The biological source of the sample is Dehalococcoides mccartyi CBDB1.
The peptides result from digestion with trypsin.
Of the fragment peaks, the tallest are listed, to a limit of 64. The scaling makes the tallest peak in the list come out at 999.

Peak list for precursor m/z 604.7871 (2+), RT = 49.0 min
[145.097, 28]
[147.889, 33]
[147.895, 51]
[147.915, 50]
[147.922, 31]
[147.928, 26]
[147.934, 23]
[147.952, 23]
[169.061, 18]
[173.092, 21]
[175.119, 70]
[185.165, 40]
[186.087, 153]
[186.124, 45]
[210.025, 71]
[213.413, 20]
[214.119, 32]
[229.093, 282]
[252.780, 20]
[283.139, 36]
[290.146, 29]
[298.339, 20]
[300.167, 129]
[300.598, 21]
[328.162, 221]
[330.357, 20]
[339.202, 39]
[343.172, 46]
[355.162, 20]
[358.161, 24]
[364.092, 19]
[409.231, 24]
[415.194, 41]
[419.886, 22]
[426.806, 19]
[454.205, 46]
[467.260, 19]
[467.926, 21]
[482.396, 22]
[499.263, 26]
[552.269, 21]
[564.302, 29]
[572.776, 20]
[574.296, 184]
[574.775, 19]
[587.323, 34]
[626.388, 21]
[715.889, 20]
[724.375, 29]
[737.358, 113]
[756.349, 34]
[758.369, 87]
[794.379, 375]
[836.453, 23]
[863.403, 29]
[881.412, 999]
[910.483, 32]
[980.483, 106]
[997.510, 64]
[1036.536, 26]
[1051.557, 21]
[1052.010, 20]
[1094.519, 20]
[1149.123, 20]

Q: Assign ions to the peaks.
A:
175.119  y1 +R
290.146  y2 +D
574.296  y5 +GNI
737.358  y6 +Y
794.379  y7 +G
881.412  y8 +S
980.483  y9 +V
1094.519  y10 +N
229.093  b2 +[+43.0058]-AN
328.162  b3 +V
415.194  b4 +S
499.263  y4-H2O
863.403  y8-H2O
454.205  b5-H2O
300.167  a3
186.124  int(NV-CO)
214.119  int(NV)

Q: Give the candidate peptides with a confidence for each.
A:
1. [+43.0058]-ANVSGYGNIDR (90%)